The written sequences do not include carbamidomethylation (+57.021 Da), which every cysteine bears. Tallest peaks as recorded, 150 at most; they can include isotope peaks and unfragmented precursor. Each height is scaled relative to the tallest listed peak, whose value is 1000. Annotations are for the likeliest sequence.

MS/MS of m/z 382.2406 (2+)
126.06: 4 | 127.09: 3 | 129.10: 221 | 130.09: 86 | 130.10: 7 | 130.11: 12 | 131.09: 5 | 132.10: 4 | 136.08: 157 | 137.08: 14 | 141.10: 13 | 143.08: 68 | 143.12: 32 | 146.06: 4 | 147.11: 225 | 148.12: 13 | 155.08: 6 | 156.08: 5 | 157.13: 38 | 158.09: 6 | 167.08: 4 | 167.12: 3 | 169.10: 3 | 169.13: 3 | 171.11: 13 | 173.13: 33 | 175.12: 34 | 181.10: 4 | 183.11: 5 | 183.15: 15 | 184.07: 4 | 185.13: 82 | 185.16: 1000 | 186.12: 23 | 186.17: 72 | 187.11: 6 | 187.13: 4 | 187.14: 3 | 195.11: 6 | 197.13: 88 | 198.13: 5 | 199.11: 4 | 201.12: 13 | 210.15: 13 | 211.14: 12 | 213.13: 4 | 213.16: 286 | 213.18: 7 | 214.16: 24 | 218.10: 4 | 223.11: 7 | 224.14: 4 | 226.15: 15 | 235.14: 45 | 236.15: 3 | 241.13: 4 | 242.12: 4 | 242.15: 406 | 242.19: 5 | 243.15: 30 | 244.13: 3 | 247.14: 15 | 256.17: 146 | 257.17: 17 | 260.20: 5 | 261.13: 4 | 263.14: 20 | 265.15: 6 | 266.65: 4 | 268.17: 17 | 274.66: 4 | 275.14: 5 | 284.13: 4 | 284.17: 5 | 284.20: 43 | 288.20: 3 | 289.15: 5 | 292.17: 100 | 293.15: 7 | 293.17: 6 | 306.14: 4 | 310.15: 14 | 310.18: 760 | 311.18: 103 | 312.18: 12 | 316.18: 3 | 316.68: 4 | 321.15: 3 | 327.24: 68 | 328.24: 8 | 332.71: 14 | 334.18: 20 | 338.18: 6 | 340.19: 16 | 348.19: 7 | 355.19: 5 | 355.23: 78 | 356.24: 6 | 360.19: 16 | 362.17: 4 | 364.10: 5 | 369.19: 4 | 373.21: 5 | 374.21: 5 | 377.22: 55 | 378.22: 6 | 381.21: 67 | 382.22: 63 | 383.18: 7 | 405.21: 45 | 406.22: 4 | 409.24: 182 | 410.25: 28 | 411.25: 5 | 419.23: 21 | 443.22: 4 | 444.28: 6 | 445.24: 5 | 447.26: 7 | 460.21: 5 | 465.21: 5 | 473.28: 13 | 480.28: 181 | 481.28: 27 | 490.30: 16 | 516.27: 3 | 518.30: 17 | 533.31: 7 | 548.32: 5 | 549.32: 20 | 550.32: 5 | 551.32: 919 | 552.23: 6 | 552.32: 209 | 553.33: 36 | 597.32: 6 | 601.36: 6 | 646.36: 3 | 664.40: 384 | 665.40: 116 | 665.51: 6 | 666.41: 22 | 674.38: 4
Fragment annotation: 129.10 = y1-H2O, 130.09 = y1-NH3, 130.11 = y1-H2O 13C, 131.09 = y1-NH3 13C, 136.08 = imm(Y), 137.08 = imm(Y) 13C, 143.08 = internal AA, 143.12 = internal AV-CO, 147.11 = y1, 148.12 = y1 13C, 157.13 = internal LA-CO, 171.11 = internal AV, 185.13 = internal LA, 185.16 = a2, 186.17 = a2 13C, 213.16 = b2, 214.16 = b2 13C, 235.14 = internal VY-CO, 236.15 = internal VY-CO 13C, 242.15 = internal AAV, 243.15 = internal AAV 13C, 256.17 = internal LAA, 257.17 = internal LAA 13C, 263.14 = internal VY, 284.20 = b3, 292.17 = y2-H2O, 293.15 = y2-NH3, 293.17 = y2-H2O 13C, 310.18 = y2, 311.18 = y2 13C, 312.18 = y2 13C2, 327.24 = a4, 328.24 = a4 13C, 332.71 = y6++, 334.18 = internal AVY, 355.23 = b4, 356.24 = b4 13C, 405.21 = internal AAVY, 406.22 = internal AAVY 13C, 409.24 = y3, 410.25 = y3 13C, 480.28 = y4, 481.28 = y4 13C, 551.32 = y5, 552.32 = y5 13C, 553.33 = y5 13C2, 664.40 = y6, 665.40 = y6 13C, 666.41 = y6 13C2
Shortlist:
  VLAAVYK [99%]
Molecular formula: C37H62N8O9; Theoretical neutral mass: 762.4640 Da; Precursor error: +3.5 ppm; Measured neutral mass: 762.467 Da

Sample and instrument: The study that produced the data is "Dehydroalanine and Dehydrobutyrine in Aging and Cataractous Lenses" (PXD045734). The sample analysed here came from Homo sapiens. The sample: material: lens fiber cells; extract: urea-insoluble fraction; lens region: cortex. Protease used: trypsin. The fragmentation method was HCD, and the measurements were made on Q Exactive.